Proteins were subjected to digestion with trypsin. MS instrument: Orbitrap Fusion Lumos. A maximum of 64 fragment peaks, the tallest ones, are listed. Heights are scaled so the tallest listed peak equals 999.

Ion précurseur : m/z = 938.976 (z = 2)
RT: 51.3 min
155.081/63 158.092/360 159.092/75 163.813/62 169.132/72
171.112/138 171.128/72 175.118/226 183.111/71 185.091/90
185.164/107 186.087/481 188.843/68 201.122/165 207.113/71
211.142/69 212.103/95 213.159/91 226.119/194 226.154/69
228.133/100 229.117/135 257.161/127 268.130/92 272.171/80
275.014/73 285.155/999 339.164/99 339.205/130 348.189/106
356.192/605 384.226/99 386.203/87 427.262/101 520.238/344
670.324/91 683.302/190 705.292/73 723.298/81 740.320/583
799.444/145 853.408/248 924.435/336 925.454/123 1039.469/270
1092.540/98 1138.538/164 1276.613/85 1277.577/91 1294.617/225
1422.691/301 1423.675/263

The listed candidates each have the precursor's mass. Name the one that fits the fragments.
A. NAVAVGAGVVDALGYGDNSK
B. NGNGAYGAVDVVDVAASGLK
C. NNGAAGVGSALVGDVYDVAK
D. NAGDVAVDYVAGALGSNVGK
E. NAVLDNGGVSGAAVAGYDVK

A, peptide NAVAVGAGVVDALGYGDNSK.

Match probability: 0.99
Identified fragments: 158.092 = a2 | 171.112 = int(AV) | 186.087 = b2 | 228.133 = int(AVG) | 257.161 = a3 | 268.130 = b3-NH3 | 285.155 = b3 | 339.164 = b4-NH3 | 348.189 = y3 | 356.192 = b4 | 520.238 = y5 | 683.302 = y6 | 723.298 = y7-NH3 | 740.320 = y7 | 853.408 = y8 | 924.435 = y9 | 1039.469 = y10 | 1138.538 = y11 | 1276.613 = y13-H2O | 1277.577 = y13-NH3 | 1294.617 = y13 | 1422.691 = y15